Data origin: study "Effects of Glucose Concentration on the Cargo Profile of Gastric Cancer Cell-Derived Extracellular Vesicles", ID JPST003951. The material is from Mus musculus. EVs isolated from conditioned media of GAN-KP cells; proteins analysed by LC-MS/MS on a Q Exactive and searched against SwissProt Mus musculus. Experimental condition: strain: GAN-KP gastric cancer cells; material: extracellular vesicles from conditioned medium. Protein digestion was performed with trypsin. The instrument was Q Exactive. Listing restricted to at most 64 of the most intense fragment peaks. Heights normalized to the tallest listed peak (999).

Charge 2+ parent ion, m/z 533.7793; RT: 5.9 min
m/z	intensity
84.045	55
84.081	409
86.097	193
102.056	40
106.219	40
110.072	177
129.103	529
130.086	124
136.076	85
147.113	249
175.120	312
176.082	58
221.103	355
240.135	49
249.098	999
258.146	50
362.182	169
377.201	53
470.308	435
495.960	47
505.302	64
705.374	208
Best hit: [-17.0265]-QHIAEKTEK (0.99)
Modified residues: cyclisation to pyroglutamate on the N-terminus
Error: -1.3 ppm
Bonds covered: 5 of 8
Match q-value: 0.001
Source protein: Protein Niban 2 (Niban2, Q8R1F1)
Location: 15-23
Neutral mass: 1065.544 Da
Order taken from the database: Q1-H2, A4-E5, T7-E8
Interpreted peaks: 249.098 -> b2; 129.103 -> y1-H2O; 84.081 -> imm K-NH3; 221.103 -> a2; 147.113 -> y1; 705.374 -> y6; 86.097 -> imm L/I; 110.072 -> imm H; 362.182 -> b3; 130.086 -> y1-NH3; 505.302 -> y4; 84.045 -> a1; 377.201 -> y3; 258.146 -> y2-H2O; 102.056 -> imm E